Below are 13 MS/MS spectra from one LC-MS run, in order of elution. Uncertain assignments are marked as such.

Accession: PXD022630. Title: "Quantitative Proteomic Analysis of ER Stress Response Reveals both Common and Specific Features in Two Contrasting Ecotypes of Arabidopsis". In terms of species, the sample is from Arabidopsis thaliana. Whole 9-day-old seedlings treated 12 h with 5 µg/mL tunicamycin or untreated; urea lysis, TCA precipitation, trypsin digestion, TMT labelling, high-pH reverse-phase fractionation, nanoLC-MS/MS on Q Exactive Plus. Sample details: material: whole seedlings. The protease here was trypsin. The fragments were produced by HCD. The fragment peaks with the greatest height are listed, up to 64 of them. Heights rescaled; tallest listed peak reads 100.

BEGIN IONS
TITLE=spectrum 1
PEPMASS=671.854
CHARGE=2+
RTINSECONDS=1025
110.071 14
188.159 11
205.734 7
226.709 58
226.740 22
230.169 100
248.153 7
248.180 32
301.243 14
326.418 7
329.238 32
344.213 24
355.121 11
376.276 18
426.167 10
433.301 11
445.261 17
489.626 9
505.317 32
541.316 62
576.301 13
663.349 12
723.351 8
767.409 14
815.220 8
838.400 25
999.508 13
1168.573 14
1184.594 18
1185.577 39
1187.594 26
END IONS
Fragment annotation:
ion	m/z
whole tag	230.17
y2	505.32
b5	838.40
b1	344.21
y1	376.28
b2	445.26
y4	767.41
b3	576.30
y6	999.51
prec-NH3^2	663.35
Leading candidate: [+229.1629]-NTMFDEK[+229.1629]
Reliability: 99%
Mods: a TMT 6/10/11-plex tag on the N-terminus and a TMT 6/10/11-plex tag on K7; Molecular formula: C53[13C]8H97N11[15N]2O18S; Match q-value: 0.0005

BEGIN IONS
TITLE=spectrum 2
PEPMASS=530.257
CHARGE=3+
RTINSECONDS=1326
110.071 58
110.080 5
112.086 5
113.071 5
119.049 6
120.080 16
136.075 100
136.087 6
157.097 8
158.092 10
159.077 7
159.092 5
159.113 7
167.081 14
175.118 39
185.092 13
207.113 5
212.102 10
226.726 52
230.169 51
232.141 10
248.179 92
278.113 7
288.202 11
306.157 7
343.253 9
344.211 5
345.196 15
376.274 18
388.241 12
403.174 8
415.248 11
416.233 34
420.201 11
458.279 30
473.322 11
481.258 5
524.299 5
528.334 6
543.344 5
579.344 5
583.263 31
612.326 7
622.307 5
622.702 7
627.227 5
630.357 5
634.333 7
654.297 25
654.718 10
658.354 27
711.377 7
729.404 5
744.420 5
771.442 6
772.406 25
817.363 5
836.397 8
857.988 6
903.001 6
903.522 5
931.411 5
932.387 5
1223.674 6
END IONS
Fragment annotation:
ion	m/z
immonium Y	136.08
whole tag	230.17
y1	175.12
b2	416.23
y4	583.26
b4	658.35
b5	772.41
y5	654.30
b1	345.20
a2	388.24
y3	420.20
y1-NH3	158.09
y3-NH3	403.17
y2	306.16
immonium R-NH3	112.09
y7	931.41
y6	817.36
a4	630.36
Leading candidate: [+229.1629]-N[+0.9840]ALENYAYNMR
Reliability: 90%
Mods: a TMT 6/10/11-plex tag on the N-terminus and deamidation on N1; Molecular formula: C66[13C]4H106N17[15N]O22S; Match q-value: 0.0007

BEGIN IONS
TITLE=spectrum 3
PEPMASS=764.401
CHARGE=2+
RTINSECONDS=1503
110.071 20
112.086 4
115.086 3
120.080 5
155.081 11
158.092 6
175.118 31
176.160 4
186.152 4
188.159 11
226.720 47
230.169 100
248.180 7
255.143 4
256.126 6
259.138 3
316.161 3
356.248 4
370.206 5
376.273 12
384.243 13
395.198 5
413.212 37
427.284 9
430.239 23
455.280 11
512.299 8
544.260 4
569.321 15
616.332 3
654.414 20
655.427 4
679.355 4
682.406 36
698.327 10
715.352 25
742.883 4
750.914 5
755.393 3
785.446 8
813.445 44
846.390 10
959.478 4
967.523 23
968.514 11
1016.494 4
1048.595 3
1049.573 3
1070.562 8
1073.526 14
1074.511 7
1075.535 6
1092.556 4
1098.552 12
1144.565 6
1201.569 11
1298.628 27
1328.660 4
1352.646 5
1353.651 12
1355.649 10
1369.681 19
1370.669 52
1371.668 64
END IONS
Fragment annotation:
ion	m/z
whole tag	230.17
b7	813.45
y4-NH3	413.21
b6	682.41
y1	175.12
y7	715.35
b9	967.52
y4	430.24
a6	654.41
b5	569.32
y11	1073.53
b2	384.24
b10	1098.55
b3	455.28
internal PG	155.08
b9 13C	968.51
y13	1201.57
y7-NH3	698.33
y8	846.39
a3	427.28
b4	512.30
a10	1070.56
a7	785.45
y12	1144.57
internal PGT	256.13
y1-NH3	158.09
y10	1016.49
y5-NH3	544.26
y9	959.48
immonium R-NH3	112.09
a6 13C	655.43
a2	356.25
y3-NH3	316.16
prec-H2O^2	755.39
y2-NH3	259.14
Leading candidate: [+229.1629]-PGAGGLMPGMPGTR
Reliability: 99%
Mods: a TMT 6/10/11-plex tag on the N-terminus; Molecular formula: C62[13C]4H111N18[15N]O18S2; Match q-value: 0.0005

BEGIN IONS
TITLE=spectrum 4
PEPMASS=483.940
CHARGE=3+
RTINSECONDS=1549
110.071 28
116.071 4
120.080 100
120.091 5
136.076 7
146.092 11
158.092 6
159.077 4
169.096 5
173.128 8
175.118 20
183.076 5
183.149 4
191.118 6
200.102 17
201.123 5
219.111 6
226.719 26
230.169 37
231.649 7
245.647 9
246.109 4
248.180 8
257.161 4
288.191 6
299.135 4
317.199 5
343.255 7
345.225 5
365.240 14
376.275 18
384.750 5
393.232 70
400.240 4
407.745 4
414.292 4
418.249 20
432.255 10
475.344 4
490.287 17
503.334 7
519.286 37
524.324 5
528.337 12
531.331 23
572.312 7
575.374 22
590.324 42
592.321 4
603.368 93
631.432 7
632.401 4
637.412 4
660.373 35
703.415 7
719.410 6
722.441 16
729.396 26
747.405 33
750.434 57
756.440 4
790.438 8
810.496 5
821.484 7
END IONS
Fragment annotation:
ion	m/z
y6	590.32
whole tag	230.17
y5	519.29
b4	660.37
b5	747.41
b5-H2O	729.40
b3	531.33
y1	175.12
b2	418.25
y4	432.26
y8	790.44
a3	503.33
y6-H2O	572.31
a5	719.41
y1-NH3	158.09
y3	345.23
b1	317.20
y2-NH3	257.16
b2-H2O	400.24
internal ASS	246.11
Leading candidate: [+229.1629]-STLESLASSAVR
Reliability: 99%
Mods: a TMT 6/10/11-plex tag on the N-terminus; Molecular formula: C58[13C]4H109N16[15N]O22; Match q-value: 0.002

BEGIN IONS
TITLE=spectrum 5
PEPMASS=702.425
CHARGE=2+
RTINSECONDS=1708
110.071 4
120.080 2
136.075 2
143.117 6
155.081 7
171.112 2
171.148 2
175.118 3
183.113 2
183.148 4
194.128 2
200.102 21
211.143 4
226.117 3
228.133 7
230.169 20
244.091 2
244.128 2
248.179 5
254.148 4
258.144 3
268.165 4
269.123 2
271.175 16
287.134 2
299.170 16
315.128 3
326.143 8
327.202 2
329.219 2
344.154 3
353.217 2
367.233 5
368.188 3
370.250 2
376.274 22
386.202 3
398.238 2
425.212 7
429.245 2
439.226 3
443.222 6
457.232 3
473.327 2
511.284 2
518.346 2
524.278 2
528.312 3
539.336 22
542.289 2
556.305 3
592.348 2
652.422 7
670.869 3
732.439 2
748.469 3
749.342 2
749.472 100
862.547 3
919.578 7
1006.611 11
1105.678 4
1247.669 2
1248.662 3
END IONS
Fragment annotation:
ion	m/z
y4	749.47
y2	539.34
y1	376.27
b3	200.10
whole tag	230.17
b4	299.17
a4	271.18
y7	1006.61
y3	652.42
internal GAV	228.13
y6	919.58
internal AV-CO	143.12
internal IP-CO	183.15
y8	1105.68
internal IP	211.14
internal GIP	268.17
internal VSG-H2O	226.12
internal SGI	258.14
b7	542.29
immonium Y	136.08
internal VSG	244.13
b7-H2O	524.28
y4-NH3	732.44
internal AV	171.11
internal GAVV	327.20
b5	398.24
Leading candidate: AGAVVSGIPLYK[+229.1629]
Reliability: 99%
Mods: a TMT 6/10/11-plex tag on K12; Molecular formula: C63[13C]4H111N14[15N]O17; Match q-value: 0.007

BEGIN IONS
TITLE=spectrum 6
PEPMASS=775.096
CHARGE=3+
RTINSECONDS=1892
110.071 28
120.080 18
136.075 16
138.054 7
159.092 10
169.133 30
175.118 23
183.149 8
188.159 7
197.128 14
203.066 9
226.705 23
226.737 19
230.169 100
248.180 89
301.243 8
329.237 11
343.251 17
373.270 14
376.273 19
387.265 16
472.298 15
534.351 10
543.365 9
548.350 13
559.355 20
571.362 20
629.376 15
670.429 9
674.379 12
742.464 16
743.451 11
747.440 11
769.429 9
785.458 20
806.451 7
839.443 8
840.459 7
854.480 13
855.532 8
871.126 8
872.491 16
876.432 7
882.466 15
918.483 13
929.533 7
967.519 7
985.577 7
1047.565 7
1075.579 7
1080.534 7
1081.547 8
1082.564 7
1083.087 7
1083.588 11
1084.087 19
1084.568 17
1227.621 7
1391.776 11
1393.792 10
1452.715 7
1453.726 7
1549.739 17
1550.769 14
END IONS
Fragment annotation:
ion	m/z
whole tag	230.17
y1	175.12
y5	559.36
immonium F	120.08
y14	1549.74
b3^2	387.27
b12^2	882.47
b6^2	548.35
y6	674.38
b1	329.24
a1	301.24
y10 13C	1081.55
y13 13C	1453.73
y13	1452.72
y11	1227.62
y10	1080.53
y8	876.43
y10 13C2	1082.56
Leading candidate: [+229.1629]-VSK[+229.1629]PPQFGFSDDALISR selected as M+1
Reliability: 99%
Mods: a TMT 6/10/11-plex tag on the N-terminus and a TMT 6/10/11-plex tag on K3; Molecular formula: C100[13C]8H170N24[15N]2O30; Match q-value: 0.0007

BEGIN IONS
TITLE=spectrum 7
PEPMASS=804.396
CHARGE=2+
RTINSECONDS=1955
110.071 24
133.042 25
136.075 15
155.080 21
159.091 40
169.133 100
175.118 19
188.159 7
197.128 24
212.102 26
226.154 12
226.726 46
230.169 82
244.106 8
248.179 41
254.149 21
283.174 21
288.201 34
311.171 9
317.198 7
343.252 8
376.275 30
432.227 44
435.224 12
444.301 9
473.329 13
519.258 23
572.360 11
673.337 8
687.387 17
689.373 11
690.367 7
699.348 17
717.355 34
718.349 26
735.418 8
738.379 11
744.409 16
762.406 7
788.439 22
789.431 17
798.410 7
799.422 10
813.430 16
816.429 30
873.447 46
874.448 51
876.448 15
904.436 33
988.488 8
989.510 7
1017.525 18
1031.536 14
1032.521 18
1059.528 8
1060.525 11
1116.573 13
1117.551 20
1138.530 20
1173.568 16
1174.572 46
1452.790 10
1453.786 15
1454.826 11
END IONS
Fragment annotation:
ion	m/z
whole tag	230.17
b7 13C	874.45
b7	873.45
b2	432.23
immonium W	159.09
b5	717.36
b6	816.43
internal GGP	212.10
b5 13C	718.35
b3	519.26
a6	788.44
internal GPV	254.15
a6 13C	789.43
b5-H2O	699.35
b10	1173.57
immonium Y	136.08
a8	1031.54
y4	435.22
a5	689.37
internal GGPV	311.17
b8	1059.53
a5 13C	690.37
b1	317.20
b6-H2O	798.41
Leading candidate: [+229.1629]-SDSPTVGWGGPVGY
Reliability: 99%
Mods: a TMT 6/10/11-plex tag on the N-terminus; Molecular formula: C70[13C]4H107N16[15N]O23; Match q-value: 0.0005

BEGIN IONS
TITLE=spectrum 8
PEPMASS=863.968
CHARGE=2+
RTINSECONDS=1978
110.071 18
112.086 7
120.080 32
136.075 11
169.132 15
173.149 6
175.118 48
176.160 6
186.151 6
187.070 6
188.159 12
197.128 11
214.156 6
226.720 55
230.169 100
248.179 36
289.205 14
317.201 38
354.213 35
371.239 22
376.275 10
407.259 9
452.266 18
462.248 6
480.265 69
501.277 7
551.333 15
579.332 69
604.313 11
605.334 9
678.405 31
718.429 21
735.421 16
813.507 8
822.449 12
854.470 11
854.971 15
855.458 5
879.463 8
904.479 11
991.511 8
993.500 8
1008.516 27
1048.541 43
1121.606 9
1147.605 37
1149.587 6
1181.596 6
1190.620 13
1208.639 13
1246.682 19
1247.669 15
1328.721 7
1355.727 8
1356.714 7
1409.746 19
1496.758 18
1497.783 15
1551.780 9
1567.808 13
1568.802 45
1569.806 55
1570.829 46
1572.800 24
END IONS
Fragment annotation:
ion	m/z
whole tag	230.17
b2	480.27
b3	579.33
y1	175.12
y10	1048.54
b1	317.20
y11	1147.61
y3-NH3	354.21
immonium F	120.08
b4	678.41
b8	1008.52
y3	371.24
y6	718.43
y12	1246.68
y13	1409.75
a2	452.27
b5	735.42
a3	551.33
y12 13C	1247.67
internal PV-CO	169.13
prec-NH3^2	854.97
a1	289.21
b10	1208.64
b10-H2O	1190.62
b6	822.45
y8	904.48
prec-H2O^2	854.47
immonium Y	136.08
internal PV	197.13
b9	1121.61
y5	605.33
b13	1551.78
y9	991.51
b7	879.46
b11	1355.73
y4-NH3	501.28
immonium R-NH3	112.09
b11 13C	1356.71
internal GE	187.07
b2-H2O	462.25
prec-NH3^2 13C	855.46
Leading candidate: [+229.1629]-SYVVGSGELSFPVR selected as M+1
Reliability: 99%
Mods: a TMT 6/10/11-plex tag on the N-terminus; Molecular formula: C76[13C]4H125N18[15N]O23; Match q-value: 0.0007

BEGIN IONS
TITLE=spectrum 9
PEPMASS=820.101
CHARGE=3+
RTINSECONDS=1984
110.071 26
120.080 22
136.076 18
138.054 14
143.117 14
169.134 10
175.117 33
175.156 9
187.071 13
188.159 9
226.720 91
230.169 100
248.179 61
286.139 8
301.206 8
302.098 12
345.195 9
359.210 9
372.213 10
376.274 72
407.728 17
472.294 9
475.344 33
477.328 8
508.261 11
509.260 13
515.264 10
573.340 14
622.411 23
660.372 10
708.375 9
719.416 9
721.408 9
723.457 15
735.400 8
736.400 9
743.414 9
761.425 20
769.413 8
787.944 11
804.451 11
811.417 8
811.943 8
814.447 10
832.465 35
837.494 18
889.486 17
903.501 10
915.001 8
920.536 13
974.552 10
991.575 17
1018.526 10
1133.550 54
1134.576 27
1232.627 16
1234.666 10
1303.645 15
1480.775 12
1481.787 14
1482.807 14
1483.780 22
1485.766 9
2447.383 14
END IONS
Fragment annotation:
ion	m/z
whole tag	230.17
y1	376.27
b9	1133.55
b6	832.47
y2	475.34
y3	622.41
immonium F	120.08
b5	761.43
y5	837.49
b7	889.49
y7-CH4SO	991.58
b10	1232.63
y4	723.46
b11	1303.65
b3	573.34
y6-CH4SO	920.54
internal GED	302.10
b4	660.37
b8	1018.53
b6-H2O	814.45
b5-H2O	743.41
b1	359.21
b2	472.29
internal DVA	286.14
Leading candidate: [+229.1629]-ELTSTAGEDVAVAM[+15.9949]NTFVK[+229.1629] selected as M+1
Reliability: 99%
Mods: a TMT 6/10/11-plex tag on the N-terminus, oxidation on M14 and a TMT 6/10/11-plex tag on K19; Molecular formula: C101[13C]8H179N23[15N]2O36S; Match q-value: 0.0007

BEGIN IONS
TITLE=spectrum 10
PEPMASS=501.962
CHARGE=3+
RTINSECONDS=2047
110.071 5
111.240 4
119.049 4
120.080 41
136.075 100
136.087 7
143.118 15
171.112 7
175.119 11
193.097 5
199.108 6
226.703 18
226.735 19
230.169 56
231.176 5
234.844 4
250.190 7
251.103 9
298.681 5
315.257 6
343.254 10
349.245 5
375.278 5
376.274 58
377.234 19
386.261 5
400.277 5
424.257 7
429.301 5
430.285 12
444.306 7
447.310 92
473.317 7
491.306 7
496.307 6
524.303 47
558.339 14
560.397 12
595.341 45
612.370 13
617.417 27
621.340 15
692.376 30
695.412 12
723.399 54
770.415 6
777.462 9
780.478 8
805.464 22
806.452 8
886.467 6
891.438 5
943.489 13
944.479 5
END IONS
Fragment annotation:
ion	m/z
immonium Y	136.08
y2	447.31
y1	376.27
whole tag	230.17
b4	723.40
b2	524.30
b3	595.34
immonium F	120.08
y4	617.42
b1	377.23
internal GI-CO	143.12
b6	943.49
y3	560.40
a4	695.41
y2-NH3	430.29
y5	780.48
internal GI	171.11
a2	496.31
b5	886.47
b6 13C	944.48
y2-H2O	429.30
whole tag 13C	231.18
a1	349.25
Leading candidate: [+229.1629]-FFAQYGIAK[+229.1629] selected as M+1
Reliability: 99%
Mods: a TMT 6/10/11-plex tag on the N-terminus and a TMT 6/10/11-plex tag on K9; Molecular formula: C68[13C]8H113N13[15N]2O16; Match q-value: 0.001

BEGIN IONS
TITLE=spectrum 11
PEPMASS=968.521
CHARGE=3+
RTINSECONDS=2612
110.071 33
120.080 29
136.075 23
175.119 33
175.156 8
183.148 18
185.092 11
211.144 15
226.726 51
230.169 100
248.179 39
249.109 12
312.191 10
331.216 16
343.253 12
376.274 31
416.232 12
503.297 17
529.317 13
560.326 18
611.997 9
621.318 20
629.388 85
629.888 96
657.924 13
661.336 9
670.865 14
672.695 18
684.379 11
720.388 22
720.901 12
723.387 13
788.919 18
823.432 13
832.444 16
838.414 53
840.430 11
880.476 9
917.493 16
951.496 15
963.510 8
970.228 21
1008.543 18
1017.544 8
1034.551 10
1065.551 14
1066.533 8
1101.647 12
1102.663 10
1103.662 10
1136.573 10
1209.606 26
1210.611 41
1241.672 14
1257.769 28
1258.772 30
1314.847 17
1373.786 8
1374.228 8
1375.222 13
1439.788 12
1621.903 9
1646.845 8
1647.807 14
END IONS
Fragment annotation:
ion	m/z
whole tag	230.17
y9^2 13C	629.89
y9^2	629.39
b6	838.41
y1	175.12
y9 13C	1258.77
immonium F	120.08
y9	1257.77
immonium Y	136.08
b4	560.33
b3	503.30
b1	331.22
b7	951.50
b8	1065.55
b5	723.39
b9	1136.57
Leading candidate: [+229.1629]-TTAGYDLNAFTFDPIK[+229.1629]ESIVSR
Reliability: 90%
Mods: a TMT 6/10/11-plex tag on the N-terminus and a TMT 6/10/11-plex tag on K16; Molecular formula: C126[13C]8H209N29[15N]2O40; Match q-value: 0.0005; Protein: Thiamine thiazole synthase, chloroplastic (THI1, Q38814); Protein positions: 47-68; Species: Arabidopsis thaliana

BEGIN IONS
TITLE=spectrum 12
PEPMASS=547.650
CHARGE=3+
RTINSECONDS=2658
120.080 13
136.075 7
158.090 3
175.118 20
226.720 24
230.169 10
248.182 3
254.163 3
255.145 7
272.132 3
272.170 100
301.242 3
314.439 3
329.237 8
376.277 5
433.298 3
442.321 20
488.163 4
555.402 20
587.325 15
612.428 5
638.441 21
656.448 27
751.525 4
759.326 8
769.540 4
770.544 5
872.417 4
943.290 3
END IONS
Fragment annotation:
ion	m/z
y2	272.17
b4	656.45
b4-H2O	638.44
b2	442.32
y1	175.12
b3	555.40
whole tag	230.17
b1	329.24
y7	759.33
y2-NH3	255.15
b5-H2O	751.53
y8	872.42
b5	769.54
y5-H2O^2	272.13
y2-H2O	254.16
y1-NH3	158.09
a1	301.24
Leading candidate: [+229.1629]-VLLTILDT[-18.0106]SSDPR
Reliability: 30%
Next best: [+229.1629]-VLLTILDTSS[-18.0106]DPR 20%; [+229.1629]-VLLTILDTS[-18.0106]SDPR 20%; [+229.1629]-VLLTILDTSSD[-18.0106]PR 10%

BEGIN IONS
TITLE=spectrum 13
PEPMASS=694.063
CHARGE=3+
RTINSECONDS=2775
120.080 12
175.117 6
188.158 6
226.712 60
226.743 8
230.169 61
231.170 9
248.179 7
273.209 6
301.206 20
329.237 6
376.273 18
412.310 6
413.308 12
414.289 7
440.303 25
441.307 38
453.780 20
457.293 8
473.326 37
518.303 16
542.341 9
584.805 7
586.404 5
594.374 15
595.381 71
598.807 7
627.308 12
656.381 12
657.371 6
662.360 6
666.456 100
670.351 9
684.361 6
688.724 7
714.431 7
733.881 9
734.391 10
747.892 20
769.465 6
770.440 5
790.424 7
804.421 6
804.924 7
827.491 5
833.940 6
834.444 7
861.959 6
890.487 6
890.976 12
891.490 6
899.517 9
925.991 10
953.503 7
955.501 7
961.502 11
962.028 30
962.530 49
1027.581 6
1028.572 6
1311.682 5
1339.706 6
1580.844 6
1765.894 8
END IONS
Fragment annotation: no assignments
Leading candidate: not identified